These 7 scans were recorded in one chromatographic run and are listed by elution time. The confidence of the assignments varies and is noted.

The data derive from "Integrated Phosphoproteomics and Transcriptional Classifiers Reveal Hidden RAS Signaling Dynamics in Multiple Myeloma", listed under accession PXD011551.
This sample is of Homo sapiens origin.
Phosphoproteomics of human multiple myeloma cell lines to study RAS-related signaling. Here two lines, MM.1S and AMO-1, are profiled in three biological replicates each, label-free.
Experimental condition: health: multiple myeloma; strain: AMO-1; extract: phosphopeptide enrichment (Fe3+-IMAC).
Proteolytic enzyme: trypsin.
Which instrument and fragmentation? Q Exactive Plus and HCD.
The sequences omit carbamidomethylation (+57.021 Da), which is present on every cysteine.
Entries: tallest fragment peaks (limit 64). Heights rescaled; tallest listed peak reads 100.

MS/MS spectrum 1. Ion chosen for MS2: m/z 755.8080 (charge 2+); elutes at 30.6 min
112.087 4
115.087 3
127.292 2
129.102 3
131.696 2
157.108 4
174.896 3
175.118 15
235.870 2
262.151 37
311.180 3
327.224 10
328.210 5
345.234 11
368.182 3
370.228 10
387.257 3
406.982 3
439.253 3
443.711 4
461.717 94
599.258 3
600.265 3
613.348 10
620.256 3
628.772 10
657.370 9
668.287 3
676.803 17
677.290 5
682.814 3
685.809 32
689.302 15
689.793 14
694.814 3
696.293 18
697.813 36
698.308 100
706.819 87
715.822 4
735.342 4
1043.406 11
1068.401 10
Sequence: RGRS[Phospho]YDSSMESR (60%); alternatively RGRSYDS[Phospho]SMESR (20%); alternatively RGRSYDSS[Phospho]MESR (10%)
These differ only in where the modification sits.
Explained peaks under the best match:
112.087	imm R-NH3
157.108	y(1)-H2O
175.118	y(1)
262.151	y(2)
370.228	b(3)
439.253	b(4)-H3PO4
600.265	y(10)-H3PO4 2+
628.772	y(11)-H3PO4 2+
696.293	y(6)
706.819	prec-H3PO4 2+
1043.406	y(9)-H3PO4

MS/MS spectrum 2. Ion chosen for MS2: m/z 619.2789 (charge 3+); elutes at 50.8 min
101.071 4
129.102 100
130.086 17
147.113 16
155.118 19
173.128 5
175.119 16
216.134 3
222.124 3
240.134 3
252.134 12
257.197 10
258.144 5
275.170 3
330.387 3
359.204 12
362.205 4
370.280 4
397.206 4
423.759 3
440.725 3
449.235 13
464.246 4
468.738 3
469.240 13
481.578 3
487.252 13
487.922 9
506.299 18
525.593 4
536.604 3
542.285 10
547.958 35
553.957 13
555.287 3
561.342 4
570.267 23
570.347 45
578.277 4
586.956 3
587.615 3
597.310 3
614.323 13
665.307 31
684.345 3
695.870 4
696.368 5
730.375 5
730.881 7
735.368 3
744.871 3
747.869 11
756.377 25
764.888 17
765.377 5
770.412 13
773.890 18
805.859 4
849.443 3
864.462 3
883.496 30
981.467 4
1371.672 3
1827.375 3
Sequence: LS[Phospho]SLRAS[Phospho]TSKSESSQK (40%); alternatively LSS[Phospho]LRAS[Phospho]TSKSESSQK (30%); alternatively LS[Phospho]SLRAST[Phospho]SKSESSQK (10%); alternatively LSS[Phospho]LRAST[Phospho]SKSESSQK (5%)
These differ only in where the modification sits.
Explained peaks under the best match:
101.071	imm Q
129.102	y(1)-H2O
130.086	y(1)-NH3
147.113	y(1)
258.144	y(2)-NH3
275.170	y(2)
362.205	y(3)
397.206	y(7) 2+
440.725	y(8) 2+
449.235	y(4)
578.277	y(5)
665.307	y(6)
695.870	y(13)-H3PO4 2+
696.368	y(13)-H3PO4 2+ iso1
744.871	y(13) 2+
981.467	y(9)

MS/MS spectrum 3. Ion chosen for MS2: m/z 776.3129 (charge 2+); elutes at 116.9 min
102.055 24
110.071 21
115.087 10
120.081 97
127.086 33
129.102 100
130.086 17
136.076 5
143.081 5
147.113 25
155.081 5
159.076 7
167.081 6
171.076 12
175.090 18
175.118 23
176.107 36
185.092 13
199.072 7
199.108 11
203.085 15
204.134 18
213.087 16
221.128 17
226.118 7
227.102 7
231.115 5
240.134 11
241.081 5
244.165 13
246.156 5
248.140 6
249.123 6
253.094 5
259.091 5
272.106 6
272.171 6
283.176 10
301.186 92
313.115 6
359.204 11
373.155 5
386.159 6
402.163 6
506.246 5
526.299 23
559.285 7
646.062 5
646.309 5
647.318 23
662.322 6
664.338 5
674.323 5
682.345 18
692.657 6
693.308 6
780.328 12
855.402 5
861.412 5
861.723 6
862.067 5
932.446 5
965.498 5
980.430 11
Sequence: AMS[Phospho]TTSISS[Phospho]PQPGK (40%); alternatively AMST[Phospho]TSISS[Phospho]PQPGK (20%); alternatively AMSTT[Phospho]SISS[Phospho]PQPGK (15%); alternatively AMSTTS[Phospho]ISS[Phospho]PQPGK (5%)
These differ only in where the modification sits.
Explained peaks under the best match:
129.102	y(1)-H2O
130.086	y(1)-NH3
147.113	y(1)
175.090	a(2)
203.085	b(2)
204.134	y(2)
272.106	b(3)-H3PO4
283.176	y(3)-H2O
301.186	y(3)
373.155	b(4)-H3PO4
526.299	y(5)
674.323	b(7)-H3PO4
682.345	y(7)-H3PO4
780.328	y(7)

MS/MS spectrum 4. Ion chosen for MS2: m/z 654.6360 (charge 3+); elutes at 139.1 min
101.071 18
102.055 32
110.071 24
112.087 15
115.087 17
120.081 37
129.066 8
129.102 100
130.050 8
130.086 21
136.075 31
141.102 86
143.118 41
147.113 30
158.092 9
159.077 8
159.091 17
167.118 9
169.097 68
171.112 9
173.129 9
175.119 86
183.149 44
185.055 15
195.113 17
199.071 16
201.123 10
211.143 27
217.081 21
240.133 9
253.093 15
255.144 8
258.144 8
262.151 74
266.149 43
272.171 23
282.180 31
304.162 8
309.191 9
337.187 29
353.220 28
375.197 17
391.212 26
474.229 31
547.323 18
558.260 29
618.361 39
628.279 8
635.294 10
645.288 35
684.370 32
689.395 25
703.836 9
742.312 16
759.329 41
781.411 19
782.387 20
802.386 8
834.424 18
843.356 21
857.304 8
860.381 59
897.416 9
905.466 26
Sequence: APPAPLAASEVTNSNS[Phospho]AER (90%); alternatively APPAPLAASEVTNS[Phospho]NSAER (10%)
These differ only in where the modification sits.
Explained peaks under the best match:
102.055	imm E
112.087	imm R-NH3
141.102	a(2)
158.092	y(1)-NH3
169.097	b(2)
175.119	y(1)
266.149	b(3)
282.180	internal APL
304.162	y(2)
309.191	a(4)
337.187	b(4)
353.220	internal APLA
375.197	y(3)
547.323	b(6)
558.260	y(5)-H3PO4
618.361	b(7)
645.288	y(6)-H3PO4
689.395	b(8)
759.329	y(7)-H3PO4
857.304	y(7)
860.381	y(8)-H3PO4
897.416	y(17) 2+
905.466	b(10)

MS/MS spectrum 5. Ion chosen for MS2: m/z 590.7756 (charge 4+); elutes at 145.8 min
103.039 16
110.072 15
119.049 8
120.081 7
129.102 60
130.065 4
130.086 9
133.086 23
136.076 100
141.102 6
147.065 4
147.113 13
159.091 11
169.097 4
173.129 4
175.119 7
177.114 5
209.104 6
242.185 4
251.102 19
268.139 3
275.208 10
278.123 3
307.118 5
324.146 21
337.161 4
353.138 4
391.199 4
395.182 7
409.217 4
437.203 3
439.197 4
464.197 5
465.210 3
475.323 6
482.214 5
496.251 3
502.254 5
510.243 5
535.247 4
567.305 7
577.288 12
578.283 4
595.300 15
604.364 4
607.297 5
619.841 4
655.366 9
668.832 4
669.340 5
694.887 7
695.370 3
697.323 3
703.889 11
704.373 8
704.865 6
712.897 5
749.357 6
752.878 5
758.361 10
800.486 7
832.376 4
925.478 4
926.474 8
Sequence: WHASLYPASGRS[Phospho]S[Phospho]PVESLKK (45%); alternatively WHASLYPAS[Phospho]GRSS[Phospho]PVESLKK (40%); alternatively WHASLYPAS[Phospho]GRS[Phospho]SPVESLKK (10%)
These differ only in where the modification sits.
Explained peaks under the best match:
110.072	imm H
129.102	y(1)-H2O
130.086	y(1)-NH3
136.076	imm Y
141.102	internal PA-CO
147.113	y(1)
159.091	imm W
169.097	internal PA
209.104	internal HA
242.185	internal LK
275.208	y(2)
324.146	b(2)
395.182	b(3)
409.217	internal HASL
465.210	b(12) 3+
475.323	y(4)
482.214	b(4)
567.305	a(5)
577.288	b(5)-H2O
595.300	b(5)
604.364	y(5)
668.832	y(12)-H3PO4 2+
669.340	y(12)-H3PO4 2+ iso1
752.878	y(14)-H3PO4 2+
758.361	b(6)
800.486	y(7)

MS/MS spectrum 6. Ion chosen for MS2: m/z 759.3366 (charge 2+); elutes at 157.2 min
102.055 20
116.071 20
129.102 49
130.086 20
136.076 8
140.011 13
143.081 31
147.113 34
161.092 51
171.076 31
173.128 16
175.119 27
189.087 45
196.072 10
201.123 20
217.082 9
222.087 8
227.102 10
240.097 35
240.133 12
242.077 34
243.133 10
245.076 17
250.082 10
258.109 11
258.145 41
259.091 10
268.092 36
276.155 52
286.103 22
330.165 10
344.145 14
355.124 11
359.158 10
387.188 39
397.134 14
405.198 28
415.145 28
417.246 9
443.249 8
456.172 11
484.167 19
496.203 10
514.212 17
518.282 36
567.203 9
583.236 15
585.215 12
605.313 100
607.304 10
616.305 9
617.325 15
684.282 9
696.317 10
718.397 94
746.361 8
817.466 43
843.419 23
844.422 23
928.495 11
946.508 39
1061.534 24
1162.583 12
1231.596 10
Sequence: TSS[Phospho]TDEVLSLEEK (95%)
Explained peaks:
102.055	imm E
129.102	y(1)-H2O
130.086	y(1)-NH3
147.113	y(1)
161.092	a(2)
171.076	b(2)-H2O
173.128	internal LS-CO
189.087	b(2)
201.123	internal LS
217.082	internal TD
243.133	internal LE
245.076	internal DE
258.109	b(3)-H3PO4
258.145	y(2)-H2O
259.091	internal EE
276.155	y(2)
330.165	internal SLE
344.145	internal DEV
359.158	b(4)-H3PO4
387.188	y(3)-H2O
405.198	y(3)
443.249	internal LSLE
518.282	y(4)
605.313	y(5)
616.305	y(11)-H3PO4 2+
718.397	y(6)
817.466	y(7)
928.495	y(8)-H2O
946.508	y(8)
1061.534	y(9)
1162.583	y(10)
1231.596	y(11)-H3PO4

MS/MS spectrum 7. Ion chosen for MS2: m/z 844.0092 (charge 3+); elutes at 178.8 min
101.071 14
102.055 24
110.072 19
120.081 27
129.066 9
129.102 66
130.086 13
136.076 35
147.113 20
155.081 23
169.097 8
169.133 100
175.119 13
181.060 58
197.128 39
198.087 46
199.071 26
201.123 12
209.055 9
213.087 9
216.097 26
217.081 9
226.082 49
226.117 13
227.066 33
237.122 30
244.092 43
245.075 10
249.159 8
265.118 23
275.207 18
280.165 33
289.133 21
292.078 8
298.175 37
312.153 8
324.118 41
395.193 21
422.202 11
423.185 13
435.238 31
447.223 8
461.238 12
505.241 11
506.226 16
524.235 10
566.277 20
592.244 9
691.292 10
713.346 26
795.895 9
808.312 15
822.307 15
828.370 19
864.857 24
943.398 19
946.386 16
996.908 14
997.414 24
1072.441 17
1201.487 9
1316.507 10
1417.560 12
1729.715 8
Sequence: QDPVTYIS[Phospho]ETDEEDDFMCKK (95%)
Explained peaks:
101.071	a(1)
102.055	imm E
120.081	imm F
129.102	y(1)-H2O
130.086	y(1)-NH3
136.076	imm Y
147.113	y(1)
169.133	internal PV-CO
197.128	internal PV
199.071	internal TD-H2O
201.123	internal VT
213.087	internal DP
216.097	a(2)
217.081	internal TD
226.082	b(2)-H2O
227.066	b(2)-NH3
237.122	internal TY-CO
244.092	b(2)
245.075	internal DE
265.118	internal TY
275.207	y(2)
280.165	internal PVT-H2O
289.133	internal CK
292.078	internal MC
298.175	internal PVT
312.153	internal DPV
324.118	b(3)-NH3
422.202	b(4)-H2O
423.185	b(4)-NH3
435.238	y(3)
461.238	internal PVTY
524.235	b(5)-NH3
566.277	y(4)
592.244	y(9)-H2O 2+
713.346	y(5)
808.312	y(13)-H3PO4 2+
828.370	y(6)
864.857	y(14)-H3PO4 2+
943.398	y(7)
946.386	y(15)-H3PO4 2+
996.908	y(16)-H3PO4 2+
997.414	y(16)-H3PO4 2+ iso1
1072.441	y(8)
1201.487	y(9)
1316.507	y(10)
1417.560	y(11)